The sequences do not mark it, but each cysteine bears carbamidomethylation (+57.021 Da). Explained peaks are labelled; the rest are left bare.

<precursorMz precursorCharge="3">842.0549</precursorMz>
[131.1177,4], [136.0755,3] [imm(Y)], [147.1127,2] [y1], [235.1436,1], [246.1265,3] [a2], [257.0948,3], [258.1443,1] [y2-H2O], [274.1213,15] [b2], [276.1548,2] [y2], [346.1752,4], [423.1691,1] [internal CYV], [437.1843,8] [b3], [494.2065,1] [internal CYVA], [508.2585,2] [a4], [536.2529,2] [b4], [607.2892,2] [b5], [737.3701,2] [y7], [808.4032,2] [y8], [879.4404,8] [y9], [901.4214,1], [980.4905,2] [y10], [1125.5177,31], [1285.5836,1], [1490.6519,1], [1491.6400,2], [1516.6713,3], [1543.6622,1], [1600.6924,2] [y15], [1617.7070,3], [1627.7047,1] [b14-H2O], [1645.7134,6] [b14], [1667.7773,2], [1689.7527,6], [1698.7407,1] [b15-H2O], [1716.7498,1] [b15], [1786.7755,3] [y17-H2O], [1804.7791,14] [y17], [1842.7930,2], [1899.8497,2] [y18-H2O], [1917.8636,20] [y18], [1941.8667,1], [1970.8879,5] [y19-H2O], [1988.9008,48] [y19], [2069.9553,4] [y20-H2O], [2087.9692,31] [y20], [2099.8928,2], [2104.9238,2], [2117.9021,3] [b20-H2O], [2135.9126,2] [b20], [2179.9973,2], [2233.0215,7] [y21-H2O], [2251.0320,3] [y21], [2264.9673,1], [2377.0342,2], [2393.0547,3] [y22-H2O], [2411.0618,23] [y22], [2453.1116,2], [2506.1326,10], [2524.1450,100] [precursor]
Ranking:
- LCYVALGFEQEM(diox)ATAASSSSLEK | 85%
Elemental formula: C107H170N26O40S2 | Explained intensity: 79% | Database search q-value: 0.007 | Taxon: Mus musculus | Observed mass: 2523.143 Da | Residues the ladder does not order: G7-F8, E9-A13

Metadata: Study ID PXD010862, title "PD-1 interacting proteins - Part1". The sample was sourced from Mus musculus. Short-term expanded CD4+ T cells were lysed in n-dodecyl-β-maltoside buffer. Affinity purification was on Strep-Tactin beads with D-biotin elution, then tryptic digestion. Analysis was on an Orbitrap Fusion Lumos using DDA HCD for the spectral library and SWATH-MS for quantification. Recorded for this sample: material: CD4+ effector T cells; extract: Strep-Tactin affinity purification of PD-1 complexes. The enzyme used for digestion was trypsin. Note that the instrument was Orbitrap Fusion Lumos. Note that fragments of known charge are reported as if singly charged.